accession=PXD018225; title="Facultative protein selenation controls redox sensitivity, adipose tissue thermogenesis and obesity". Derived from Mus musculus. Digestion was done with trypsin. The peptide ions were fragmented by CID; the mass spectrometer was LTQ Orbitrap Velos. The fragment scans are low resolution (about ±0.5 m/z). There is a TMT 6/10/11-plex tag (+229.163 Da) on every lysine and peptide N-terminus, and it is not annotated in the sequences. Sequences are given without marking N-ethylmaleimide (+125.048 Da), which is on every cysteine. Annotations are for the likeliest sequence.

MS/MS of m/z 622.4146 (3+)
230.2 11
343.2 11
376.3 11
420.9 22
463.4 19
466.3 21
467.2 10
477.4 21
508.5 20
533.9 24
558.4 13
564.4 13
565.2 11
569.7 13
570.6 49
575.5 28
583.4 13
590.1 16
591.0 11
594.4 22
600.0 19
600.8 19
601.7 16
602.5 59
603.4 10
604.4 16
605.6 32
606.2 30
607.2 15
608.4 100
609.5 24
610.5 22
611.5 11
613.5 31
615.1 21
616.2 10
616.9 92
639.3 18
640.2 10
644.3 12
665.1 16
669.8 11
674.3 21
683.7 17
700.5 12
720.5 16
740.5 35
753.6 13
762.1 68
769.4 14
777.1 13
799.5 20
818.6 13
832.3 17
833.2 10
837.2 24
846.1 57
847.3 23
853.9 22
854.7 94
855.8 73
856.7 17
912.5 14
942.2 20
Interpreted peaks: 343.2 -> y3; 420.9 -> b5 2+; 477.4 -> b6 2+; 533.9 -> b7 2+; 570.6 -> y8 2+; 583.4 -> b8 2+; 700.5 -> y4; 740.5 -> y11 2+; 762.1 -> b9 2+; 799.5 -> y5; 846.1 -> b11 2+; 912.5 -> y6
Matches:
* RLQVNILVKPAR | very high, 99%
Chemical formula: C79[13C]8H155N23[15N]2O19; Theoretical neutral mass: 1864.2140 Da; Error: +4.3 ppm; Backbone bonds with an ion: 8 of 11; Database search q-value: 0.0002; Species: Mus musculus; Precursor neutral mass: 1864.222 Da